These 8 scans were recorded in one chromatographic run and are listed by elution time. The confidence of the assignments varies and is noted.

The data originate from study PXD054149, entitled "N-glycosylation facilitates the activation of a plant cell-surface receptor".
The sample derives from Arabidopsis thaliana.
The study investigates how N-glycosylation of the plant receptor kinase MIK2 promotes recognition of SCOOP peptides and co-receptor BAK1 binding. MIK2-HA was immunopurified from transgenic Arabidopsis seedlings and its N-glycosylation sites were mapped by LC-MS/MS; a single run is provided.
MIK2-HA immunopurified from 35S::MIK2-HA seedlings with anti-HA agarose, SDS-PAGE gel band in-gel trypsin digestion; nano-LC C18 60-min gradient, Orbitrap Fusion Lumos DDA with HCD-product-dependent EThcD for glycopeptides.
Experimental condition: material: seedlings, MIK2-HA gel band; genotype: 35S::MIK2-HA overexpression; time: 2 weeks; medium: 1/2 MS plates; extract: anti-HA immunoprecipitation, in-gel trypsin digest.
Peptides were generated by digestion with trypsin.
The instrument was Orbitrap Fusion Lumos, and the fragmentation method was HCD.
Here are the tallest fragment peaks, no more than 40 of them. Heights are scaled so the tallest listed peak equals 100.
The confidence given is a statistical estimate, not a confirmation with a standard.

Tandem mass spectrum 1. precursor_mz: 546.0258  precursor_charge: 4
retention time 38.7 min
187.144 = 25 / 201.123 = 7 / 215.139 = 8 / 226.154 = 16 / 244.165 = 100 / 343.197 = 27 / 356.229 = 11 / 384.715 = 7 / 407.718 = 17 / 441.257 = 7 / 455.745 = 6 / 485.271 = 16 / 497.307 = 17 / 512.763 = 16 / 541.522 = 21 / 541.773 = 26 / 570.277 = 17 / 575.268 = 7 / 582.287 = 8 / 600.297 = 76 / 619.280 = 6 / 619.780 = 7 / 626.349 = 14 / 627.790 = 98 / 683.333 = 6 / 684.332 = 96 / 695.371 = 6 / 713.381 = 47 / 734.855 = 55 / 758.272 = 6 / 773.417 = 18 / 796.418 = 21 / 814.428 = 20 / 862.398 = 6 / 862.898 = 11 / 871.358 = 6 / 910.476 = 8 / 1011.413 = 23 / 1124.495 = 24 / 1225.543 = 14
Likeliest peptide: GGKLEN[+0.9840]LTLDDNHFEGPVPK
Match confidence: 0.99
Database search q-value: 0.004
Peaks accounted for:
187.144 = 25 = int(LT-CO) / 201.123 = 7 = ? / 215.139 = 8 = int(LT) / 226.154 = 16 = y2-H2O / 244.165 = 100 = y2 / 343.197 = 27 = ? / 356.229 = 11 = b4 / 384.715 = 7 = ? / 407.718 = 17 = b8(2+) / 441.257 = 7 = ? / 455.745 = 6 = y8(2+) / 485.271 = 16 = b5 / 497.307 = 17 = y5 / 512.763 = 16 = y9(2+) / 541.522 = 21 = precursor-H2O(4+) / 541.773 = 26 = precursor-NH3(4+) / 570.277 = 17 = y10(2+) / 575.268 = 7 = ? / 582.287 = 8 = b6-H2O / 600.297 = 76 = b6 / 619.280 = 6 = y11-NH3(2+) / 619.780 = 7 = y11-NH3(2+) iso1 / 626.349 = 14 = y6 / 627.790 = 98 = y11(2+) / 683.333 = 6 = ? / 684.332 = 96 = y12(2+) / 695.371 = 6 = b7-H2O / 713.381 = 47 = b7 / 734.855 = 55 = y13(2+) / 758.272 = 6 = ? / 773.417 = 18 = y7 / 796.418 = 21 = b8-H2O / 814.428 = 20 = b8 / 862.398 = 6 = b16-H2O(2+) / 862.898 = 11 = b16-H2O(2+) iso1 / 871.358 = 6 = ? / 910.476 = 8 = y8 / 1011.413 = 23 = ? / 1124.495 = 24 = ? / 1225.543 = 14 = ?

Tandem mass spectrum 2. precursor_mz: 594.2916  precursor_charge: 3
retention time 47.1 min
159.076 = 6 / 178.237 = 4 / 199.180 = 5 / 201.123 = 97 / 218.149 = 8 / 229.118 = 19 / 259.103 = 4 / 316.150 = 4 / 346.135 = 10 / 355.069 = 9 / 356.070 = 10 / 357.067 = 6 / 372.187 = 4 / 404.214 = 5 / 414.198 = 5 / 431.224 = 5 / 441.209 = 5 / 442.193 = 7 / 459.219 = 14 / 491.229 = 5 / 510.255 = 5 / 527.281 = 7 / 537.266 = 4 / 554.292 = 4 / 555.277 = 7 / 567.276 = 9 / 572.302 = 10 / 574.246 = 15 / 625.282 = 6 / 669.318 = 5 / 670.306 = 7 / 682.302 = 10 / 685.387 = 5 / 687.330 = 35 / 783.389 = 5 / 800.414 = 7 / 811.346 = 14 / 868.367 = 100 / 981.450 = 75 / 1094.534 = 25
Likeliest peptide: DISSGNILLGEDYE[+57.0215]AK
Match confidence: 0.65
Peaks accounted for:
159.076 = 6 = ? / 178.237 = 4 = ? / 199.180 = 5 = ? / 201.123 = 97 = a2 / 218.149 = 8 = y2 / 229.118 = 19 = b2 / 259.103 = 4 = int(SGN) / 316.150 = 4 = b3 / 346.135 = 10 = int(SSGN) / 355.069 = 9 = ? / 356.070 = 10 = ? / 357.067 = 6 = ? / 372.187 = 4 = int(SGNI) / 404.214 = 5 = y3 / 414.198 = 5 = ? / 431.224 = 5 = ? / 441.209 = 5 = ? / 442.193 = 7 = b5-H2O / 459.219 = 14 = ? / 491.229 = 5 = y8(2+) / 510.255 = 5 = ? / 527.281 = 7 = ? / 537.266 = 4 = ? / 554.292 = 4 = ? / 555.277 = 7 = ? / 567.276 = 9 = y4 / 572.302 = 10 = ? / 574.246 = 15 = b6 / 625.282 = 6 = ? / 669.318 = 5 = b7-H2O / 670.306 = 7 = b7-NH3 / 682.302 = 10 = y5 / 685.387 = 5 = ? / 687.330 = 35 = b7 / 783.389 = 5 = b8-NH3 / 800.414 = 7 = b8 / 811.346 = 14 = y6 / 868.367 = 100 = y7 / 981.450 = 75 = y8 / 1094.534 = 25 = y9

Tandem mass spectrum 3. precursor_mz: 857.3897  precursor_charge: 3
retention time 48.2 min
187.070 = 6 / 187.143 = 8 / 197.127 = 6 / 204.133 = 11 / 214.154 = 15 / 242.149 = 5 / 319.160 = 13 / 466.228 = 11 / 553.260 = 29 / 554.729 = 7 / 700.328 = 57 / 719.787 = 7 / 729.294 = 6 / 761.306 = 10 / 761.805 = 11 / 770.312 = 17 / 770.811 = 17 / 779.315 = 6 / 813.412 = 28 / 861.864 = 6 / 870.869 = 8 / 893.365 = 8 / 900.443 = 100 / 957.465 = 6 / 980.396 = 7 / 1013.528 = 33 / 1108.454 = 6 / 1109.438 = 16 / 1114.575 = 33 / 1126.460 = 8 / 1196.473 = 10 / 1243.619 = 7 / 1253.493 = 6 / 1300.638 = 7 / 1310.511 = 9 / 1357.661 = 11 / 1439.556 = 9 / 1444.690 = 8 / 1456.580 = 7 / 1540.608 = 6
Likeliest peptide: QIE[+57.0215]EHTDSESGGETLSIFSFDGK
Match confidence: 0.20
Lower-ranked matches: QIEE[+57.0215]HTDSESGGETLSIFSFDGK - 0.20; QIEEHTD[+57.0215]SESGGETLSIFSFDGK - 0.15; QIEEH[+57.0215]TDSESGGETLSIFSFDGK - 0.15
Peaks accounted for for the leading candidate:
187.070 = 6 = int(GE) / 187.143 = 8 = ? / 197.127 = 6 = ? / 204.133 = 11 = y2 / 214.154 = 15 = a2 / 242.149 = 5 = b2 / 319.160 = 13 = y3 / 466.228 = 11 = y4 / 553.260 = 29 = y5 / 554.729 = 7 = b9-H2O(2+) / 700.328 = 57 = y6 / 719.787 = 7 = b13-H2O(2+) / 729.294 = 6 = ? / 761.306 = 10 = ? / 761.805 = 11 = ? / 770.312 = 17 = b14-H2O(2+) / 770.811 = 17 = b14-H2O(2+) iso1 / 779.315 = 6 = b14(2+) / 813.412 = 28 = y7 / 861.864 = 6 = ? / 870.869 = 8 = b16-NH3(2+) / 893.365 = 8 = b7-NH3 / 900.443 = 100 = y8 / 957.465 = 6 = ? / 980.396 = 7 = b8-NH3 / 1013.528 = 33 = y9 / 1108.454 = 6 = b9-H2O / 1109.438 = 16 = b9-NH3 / 1114.575 = 33 = y10 / 1126.460 = 8 = b9 / 1196.473 = 10 = b10-NH3 / 1243.619 = 7 = y11 / 1253.493 = 6 = b11-NH3 / 1300.638 = 7 = y12 / 1310.511 = 9 = b12-NH3 / 1357.661 = 11 = y13 / 1439.556 = 9 = b13-NH3 / 1444.690 = 8 = y14 / 1456.580 = 7 = b13 / 1540.608 = 6 = b14-NH3

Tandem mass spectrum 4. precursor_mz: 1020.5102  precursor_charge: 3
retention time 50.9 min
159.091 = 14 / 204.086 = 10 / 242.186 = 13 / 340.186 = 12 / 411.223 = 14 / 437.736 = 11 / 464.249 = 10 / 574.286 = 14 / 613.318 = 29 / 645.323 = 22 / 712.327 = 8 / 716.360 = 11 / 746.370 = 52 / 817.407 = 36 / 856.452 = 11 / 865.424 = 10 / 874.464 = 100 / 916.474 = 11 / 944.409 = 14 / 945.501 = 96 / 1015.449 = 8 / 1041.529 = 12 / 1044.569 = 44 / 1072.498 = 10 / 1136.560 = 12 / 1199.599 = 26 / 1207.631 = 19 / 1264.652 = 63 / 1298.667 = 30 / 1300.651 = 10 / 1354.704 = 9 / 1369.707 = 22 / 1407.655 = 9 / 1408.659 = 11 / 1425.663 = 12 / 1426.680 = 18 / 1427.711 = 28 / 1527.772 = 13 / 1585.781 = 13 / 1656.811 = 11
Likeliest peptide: LLKPDSSNWSAVAGTYGYVAPE[+57.0215]LAYAMK
Match confidence: 0.20
Lower-ranked matches: LLKPDSSNWSAVAGTYGYVAPELAYAM[+57.0215]K - 0.15
Peaks accounted for for the leading candidate:
159.091 = 14 = W immonium / 204.086 = 10 = ? / 242.186 = 13 = ? / 340.186 = 12 = ? / 411.223 = 14 = ? / 437.736 = 11 = ? / 464.249 = 10 = ? / 574.286 = 14 = ? / 613.318 = 29 = ? / 645.323 = 22 = ? / 712.327 = 8 = ? / 716.360 = 11 = ? / 746.370 = 52 = ? / 817.407 = 36 = ? / 856.452 = 11 = ? / 865.424 = 10 = ? / 874.464 = 100 = ? / 916.474 = 11 = ? / 944.409 = 14 = ? / 945.501 = 96 = ? / 1015.449 = 8 = ? / 1041.529 = 12 = b9 / 1044.569 = 44 = ? / 1072.498 = 10 = ? / 1136.560 = 12 = ? / 1199.599 = 26 = b11 / 1207.631 = 19 = ? / 1264.652 = 63 = ? / 1298.667 = 30 = b12 / 1300.651 = 10 = ? / 1354.704 = 9 = ? / 1369.707 = 22 = b13 / 1407.655 = 9 = ? / 1408.659 = 11 = y26-NH3(2+) / 1425.663 = 12 = ? / 1426.680 = 18 = ? / 1427.711 = 28 = ? / 1527.772 = 13 = b15 / 1585.781 = 13 = ? / 1656.811 = 11 = ?

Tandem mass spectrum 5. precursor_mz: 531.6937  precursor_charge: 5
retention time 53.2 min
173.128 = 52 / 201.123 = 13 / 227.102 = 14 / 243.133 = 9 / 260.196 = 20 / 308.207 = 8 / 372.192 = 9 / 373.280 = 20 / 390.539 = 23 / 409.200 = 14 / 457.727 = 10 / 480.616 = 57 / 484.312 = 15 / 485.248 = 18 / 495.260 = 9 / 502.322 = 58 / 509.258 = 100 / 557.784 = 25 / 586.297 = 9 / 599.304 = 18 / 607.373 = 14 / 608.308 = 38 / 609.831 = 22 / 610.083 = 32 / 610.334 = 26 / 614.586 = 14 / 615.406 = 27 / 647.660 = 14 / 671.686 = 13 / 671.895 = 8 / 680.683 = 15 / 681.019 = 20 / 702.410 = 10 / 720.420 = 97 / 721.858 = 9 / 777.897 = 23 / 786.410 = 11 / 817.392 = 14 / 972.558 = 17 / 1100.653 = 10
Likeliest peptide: SISD[-18.0106]HRLPEPTPEIKEEVLEILK
Match confidence: 0.60
Lower-ranked matches: SIS[-18.0106]DHRLPEPTPEIKEEVLEILK - 0.15; SISDHRLPE[-18.0106]PTPEIKEEVLEILK - 0.10
Peaks accounted for for the leading candidate:
173.128 = 52 = a2 / 201.123 = 13 = b2 / 227.102 = 14 = int(PE) / 243.133 = 9 = int(EI) / 260.196 = 20 = y2 / 308.207 = 8 = y5(2+) / 372.192 = 9 = b10(3+) / 373.280 = 20 = y3 / 390.539 = 23 = ? / 409.200 = 14 = ? / 457.727 = 10 = ? / 480.616 = 57 = y12(3+) / 484.312 = 15 = y4-H2O / 485.248 = 18 = ? / 495.260 = 9 = ? / 502.322 = 58 = y4 / 509.258 = 100 = b9(2+) / 557.784 = 25 = b10(2+) / 586.297 = 9 = ? / 599.304 = 18 = b11-H2O(2+) / 607.373 = 14 = y10(2+) / 608.308 = 38 = b11(2+) / 609.831 = 22 = ? / 610.083 = 32 = ? / 610.334 = 26 = ? / 614.586 = 14 = ? / 615.406 = 27 = y5 / 647.660 = 14 = b17(3+) / 671.686 = 13 = ? / 671.895 = 8 = y11(2+) / 680.683 = 15 = b18(3+) / 681.019 = 20 = b18(3+) iso1 / 702.410 = 10 = ? / 720.420 = 97 = y12(2+) / 721.858 = 9 = ? / 777.897 = 23 = b14(2+) / 786.410 = 11 = ? / 817.392 = 14 = ? / 972.558 = 17 = y8 / 1100.653 = 10 = y9

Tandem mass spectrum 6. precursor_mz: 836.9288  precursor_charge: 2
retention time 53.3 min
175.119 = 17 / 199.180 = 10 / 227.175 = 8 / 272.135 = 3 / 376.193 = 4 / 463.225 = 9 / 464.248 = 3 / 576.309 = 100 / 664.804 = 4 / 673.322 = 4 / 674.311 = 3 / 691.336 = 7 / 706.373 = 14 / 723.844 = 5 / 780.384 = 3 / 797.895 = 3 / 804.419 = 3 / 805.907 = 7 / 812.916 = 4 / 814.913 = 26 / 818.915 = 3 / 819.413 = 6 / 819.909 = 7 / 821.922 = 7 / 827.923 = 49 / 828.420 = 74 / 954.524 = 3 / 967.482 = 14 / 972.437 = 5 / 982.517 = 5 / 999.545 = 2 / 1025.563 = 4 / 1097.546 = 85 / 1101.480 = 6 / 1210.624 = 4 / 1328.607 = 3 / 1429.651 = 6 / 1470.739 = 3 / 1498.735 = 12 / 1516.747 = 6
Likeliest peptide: LLTNLEYLDLSSNR with a sodium ion in place of a proton (+21.982 Da); the site is not settled
Match confidence: 0.90
Peaks accounted for:
175.119 = 17 = y1 / 199.180 = 10 = a2 / 227.175 = 8 = b2 / 272.135 = 3 = y2-NH3 / 376.193 = 4 = y3 / 463.225 = 9 = y4 / 464.248 = 3 = ? / 576.309 = 100 = y5 / 664.804 = 4 = y11-NH3(2+) / 673.322 = 4 = y11(2+) / 674.311 = 3 = y6-NH3 / 691.336 = 7 = y6 / 706.373 = 14 = b6 / 723.844 = 5 = y12(2+) / 780.384 = 3 = y13(2+) / 797.895 = 3 = ? / 804.419 = 3 = y7 / 805.907 = 7 = ? / 812.916 = 4 = ? / 814.913 = 26 = ? / 818.915 = 3 = ? / 819.413 = 6 = ? / 819.909 = 7 = ? / 821.922 = 7 = ? / 827.923 = 49 = precursor-H2O(2+) / 828.420 = 74 = precursor-NH3(2+) / 954.524 = 3 = a8 / 967.482 = 14 = y8 / 972.437 = 5 = ? / 982.517 = 5 = b8 / 999.545 = 2 = ? / 1025.563 = 4 = ? / 1097.546 = 85 = b9 / 1101.480 = 6 = y9-NH3 / 1210.624 = 4 = b10 / 1328.607 = 3 = y11-NH3 / 1429.651 = 6 = y12-NH3 / 1470.739 = 3 = a13 / 1498.735 = 12 = b13 / 1516.747 = 6 = ?

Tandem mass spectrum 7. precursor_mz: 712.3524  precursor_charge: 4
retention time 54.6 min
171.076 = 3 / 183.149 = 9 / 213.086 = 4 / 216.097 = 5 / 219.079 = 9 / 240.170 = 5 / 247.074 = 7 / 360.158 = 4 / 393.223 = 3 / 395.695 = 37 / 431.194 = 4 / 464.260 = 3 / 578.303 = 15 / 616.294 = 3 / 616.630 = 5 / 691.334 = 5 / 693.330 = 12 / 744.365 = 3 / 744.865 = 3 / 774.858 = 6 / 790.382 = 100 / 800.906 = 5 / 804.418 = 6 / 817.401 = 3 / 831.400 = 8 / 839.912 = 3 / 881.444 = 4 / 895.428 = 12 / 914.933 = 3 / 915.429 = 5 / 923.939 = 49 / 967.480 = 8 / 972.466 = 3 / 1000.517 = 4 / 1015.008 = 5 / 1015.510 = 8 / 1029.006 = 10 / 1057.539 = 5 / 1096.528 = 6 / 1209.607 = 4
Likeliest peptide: DMLALTHVDVSHN[+0.9840]NLQGPIPDNAAFR
Match confidence: 0.40
Lower-ranked matches: DMLALTHVDVSHNN[+0.9840]LQGPIPDNAAFR - 0.40
Peaks accounted for for the leading candidate:
171.076 = 3 = ? / 183.149 = 9 = ? / 213.086 = 4 = int(PD) / 216.097 = 5 = ? / 219.079 = 9 = a2 / 240.170 = 5 = ? / 247.074 = 7 = b2 / 360.158 = 4 = b3 / 393.223 = 3 = y3 / 395.695 = 37 = y7(2+) / 431.194 = 4 = b4 / 464.260 = 3 = y4 / 578.303 = 15 = y5 / 616.294 = 3 = b17(3+) / 616.630 = 5 = b17(3+) iso1 / 691.334 = 5 = ? / 693.330 = 12 = y6 / 744.365 = 3 = ? / 744.865 = 3 = ? / 774.858 = 6 = b14(2+) / 790.382 = 100 = y7 / 800.906 = 5 = ? / 804.418 = 6 = ? / 817.401 = 3 = ? / 831.400 = 8 = b15(2+) / 839.912 = 3 = ? / 881.444 = 4 = b8 / 895.428 = 12 = b16(2+) / 914.933 = 3 = b17-H2O(2+) / 915.429 = 5 = b17-NH3(2+) / 923.939 = 49 = b17(2+) / 967.480 = 8 = ? / 972.466 = 3 = b18(2+) / 1000.517 = 4 = y9 / 1015.008 = 5 = ? / 1015.510 = 8 = ? / 1029.006 = 10 = b19(2+) / 1057.539 = 5 = y10 / 1096.528 = 6 = ? / 1209.607 = 4 = ?

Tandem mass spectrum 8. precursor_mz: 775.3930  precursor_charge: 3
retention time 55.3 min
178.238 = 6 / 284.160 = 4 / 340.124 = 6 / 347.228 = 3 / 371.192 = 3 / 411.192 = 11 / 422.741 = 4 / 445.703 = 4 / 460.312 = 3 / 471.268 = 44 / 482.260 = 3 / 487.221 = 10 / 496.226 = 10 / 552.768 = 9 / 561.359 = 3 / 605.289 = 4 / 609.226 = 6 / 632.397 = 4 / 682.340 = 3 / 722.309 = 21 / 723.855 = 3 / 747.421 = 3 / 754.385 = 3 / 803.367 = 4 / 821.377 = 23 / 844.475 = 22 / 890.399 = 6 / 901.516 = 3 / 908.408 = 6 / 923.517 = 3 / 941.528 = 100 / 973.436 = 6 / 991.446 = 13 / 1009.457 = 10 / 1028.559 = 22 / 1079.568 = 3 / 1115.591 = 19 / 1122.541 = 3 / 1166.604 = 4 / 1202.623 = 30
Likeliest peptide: GEH[+15.9949]PGDLVSTLSSSPPDATLSLK
Match confidence: 0.50
Lower-ranked matches: GEHP[+15.9949]GDLVSTLSSSPPDATLSLK - 0.20
Peaks accounted for for the leading candidate:
178.238 = 6 = ? / 284.160 = 4 = ? / 340.124 = 6 = b3 / 347.228 = 3 = y3 / 371.192 = 3 = ? / 411.192 = 11 = b8(2+) / 422.741 = 4 = y8(2+) / 445.703 = 4 = b9-H2O(2+) / 460.312 = 3 = y4 / 471.268 = 44 = y9(2+) / 482.260 = 3 = int(PGDLV) / 487.221 = 10 = ? / 496.226 = 10 = b10-H2O(2+) / 552.768 = 9 = b11-H2O(2+) / 561.359 = 3 = y5 / 605.289 = 4 = b12(2+) / 609.226 = 6 = b6 / 632.397 = 4 = y6 / 682.340 = 3 = ? / 722.309 = 21 = b7 / 723.855 = 3 = ? / 747.421 = 3 = y7 / 754.385 = 3 = ? / 803.367 = 4 = b8-H2O / 821.377 = 23 = b8 / 844.475 = 22 = y8 / 890.399 = 6 = b9-H2O / 901.516 = 3 = ? / 908.408 = 6 = b9 / 923.517 = 3 = y9-H2O / 941.528 = 100 = y9 / 973.436 = 6 = ? / 991.446 = 13 = b10-H2O / 1009.457 = 10 = b10 / 1028.559 = 22 = y10 / 1079.568 = 3 = ? / 1115.591 = 19 = y11 / 1122.541 = 3 = b11 / 1166.604 = 4 = ? / 1202.623 = 30 = y12